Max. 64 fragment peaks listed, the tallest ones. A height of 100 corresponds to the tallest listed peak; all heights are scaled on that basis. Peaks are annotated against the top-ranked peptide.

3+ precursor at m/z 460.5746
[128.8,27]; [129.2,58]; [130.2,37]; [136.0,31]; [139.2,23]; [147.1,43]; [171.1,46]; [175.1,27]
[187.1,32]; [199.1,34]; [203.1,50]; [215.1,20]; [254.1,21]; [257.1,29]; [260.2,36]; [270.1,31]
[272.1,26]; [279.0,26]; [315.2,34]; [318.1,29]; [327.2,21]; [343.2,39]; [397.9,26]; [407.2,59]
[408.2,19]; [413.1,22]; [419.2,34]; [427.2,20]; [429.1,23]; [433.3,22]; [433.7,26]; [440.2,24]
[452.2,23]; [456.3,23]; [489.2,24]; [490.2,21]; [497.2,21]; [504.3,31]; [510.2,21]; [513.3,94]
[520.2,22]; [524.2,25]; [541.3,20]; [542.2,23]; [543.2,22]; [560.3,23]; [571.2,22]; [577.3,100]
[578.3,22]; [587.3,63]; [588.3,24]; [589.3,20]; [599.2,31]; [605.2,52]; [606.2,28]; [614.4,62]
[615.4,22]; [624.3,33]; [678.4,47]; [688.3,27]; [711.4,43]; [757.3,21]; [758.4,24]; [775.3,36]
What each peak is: 147.1 is y1, 260.2 is y2, 520.2 is y4, 577.3 is y5, 678.4 is y6, 775.3 is y7, 279.0 is b2, 504.3 is b4, 605.2 is b5, 560.3 is y5-17, 758.4 is y7-17, 407.2 is y3 or b3, 578.3 is y5 iso1
Possible peptides:
#1 MM[Oxidation]KPTPTGLM[Oxidation]LK (70%)
#2 M[Oxidation]MKPTPTGLM[Oxidation]LK (30%)
Taxon: Trichodesmium erythraeum; Neutral mass: 1378.702 Da

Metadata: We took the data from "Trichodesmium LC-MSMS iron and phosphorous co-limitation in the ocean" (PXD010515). This sample is of Trichodesmium erythraeum IMS101 origin. The sample: strain: IMS101. For digestion, trypsin was used. The mass spectrometer used for acquisition was Orbitrap Fusion. Fragment m/z values are accurate only to about 0.5.